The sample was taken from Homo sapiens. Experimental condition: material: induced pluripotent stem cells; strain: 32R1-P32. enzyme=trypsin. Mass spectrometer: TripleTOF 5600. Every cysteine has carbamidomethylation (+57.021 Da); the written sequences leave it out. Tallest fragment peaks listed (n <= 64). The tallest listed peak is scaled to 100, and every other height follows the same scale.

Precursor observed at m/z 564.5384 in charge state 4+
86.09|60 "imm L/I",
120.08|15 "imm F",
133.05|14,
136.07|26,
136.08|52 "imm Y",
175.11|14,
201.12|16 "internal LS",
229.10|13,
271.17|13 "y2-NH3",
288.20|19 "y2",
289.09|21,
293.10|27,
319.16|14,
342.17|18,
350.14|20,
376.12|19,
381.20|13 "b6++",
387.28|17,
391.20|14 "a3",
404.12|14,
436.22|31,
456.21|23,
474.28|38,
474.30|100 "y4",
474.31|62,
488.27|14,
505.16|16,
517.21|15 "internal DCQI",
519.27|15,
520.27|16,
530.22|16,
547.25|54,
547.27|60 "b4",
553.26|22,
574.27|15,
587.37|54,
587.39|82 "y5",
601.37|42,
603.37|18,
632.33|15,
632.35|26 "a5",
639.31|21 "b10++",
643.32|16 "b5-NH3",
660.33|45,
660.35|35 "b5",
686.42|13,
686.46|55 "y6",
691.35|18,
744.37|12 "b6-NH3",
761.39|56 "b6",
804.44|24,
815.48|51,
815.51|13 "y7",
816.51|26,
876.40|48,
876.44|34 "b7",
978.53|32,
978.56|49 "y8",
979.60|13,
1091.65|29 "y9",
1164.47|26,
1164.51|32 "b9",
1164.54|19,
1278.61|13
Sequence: DRFQLTDCQIYEVLSVIR [very high]
Mods: only the fixed ones
Elemental formula: C99H159N27O31S
Monoisotopic mass: 2254.1416 Da
Precursor mass error: -7.6 ppm
Cleavages seen: 11 of 17
Organism: Homo sapiens
Neutral mass: 2254.124 Da